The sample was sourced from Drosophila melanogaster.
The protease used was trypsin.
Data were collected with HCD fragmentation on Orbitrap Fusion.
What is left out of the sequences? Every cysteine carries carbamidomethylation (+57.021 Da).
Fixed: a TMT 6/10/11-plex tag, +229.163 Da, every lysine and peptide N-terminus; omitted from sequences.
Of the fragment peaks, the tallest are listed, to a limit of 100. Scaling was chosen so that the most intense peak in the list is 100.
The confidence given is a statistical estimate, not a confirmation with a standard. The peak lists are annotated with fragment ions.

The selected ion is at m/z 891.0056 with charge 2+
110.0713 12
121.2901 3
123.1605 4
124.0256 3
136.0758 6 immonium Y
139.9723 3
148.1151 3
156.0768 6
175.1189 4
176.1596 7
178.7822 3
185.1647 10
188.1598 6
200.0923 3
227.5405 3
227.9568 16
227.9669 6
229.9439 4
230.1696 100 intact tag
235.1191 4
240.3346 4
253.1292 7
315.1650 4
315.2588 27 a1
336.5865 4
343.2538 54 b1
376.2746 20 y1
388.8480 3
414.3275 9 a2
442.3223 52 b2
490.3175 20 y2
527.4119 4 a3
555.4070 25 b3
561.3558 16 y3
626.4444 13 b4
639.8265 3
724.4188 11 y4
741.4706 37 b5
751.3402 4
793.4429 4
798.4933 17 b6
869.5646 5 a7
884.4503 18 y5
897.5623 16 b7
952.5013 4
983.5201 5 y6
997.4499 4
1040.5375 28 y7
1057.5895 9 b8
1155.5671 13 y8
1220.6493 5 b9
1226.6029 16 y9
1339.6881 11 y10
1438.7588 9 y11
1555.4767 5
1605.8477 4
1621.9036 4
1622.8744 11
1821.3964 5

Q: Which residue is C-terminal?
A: K (lysine).

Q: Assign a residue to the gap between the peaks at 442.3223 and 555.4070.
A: The separation is 113.0847, consistent with leucine or isoleucine (L/I) at residue mass 113.0841.

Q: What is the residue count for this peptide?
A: Length: 12 residues.

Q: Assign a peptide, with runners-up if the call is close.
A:
1. LVLADGVCYANK, 99%

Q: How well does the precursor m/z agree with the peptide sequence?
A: Taking 891.0052 as the calculated m/z, the error equals +0.4 ppm.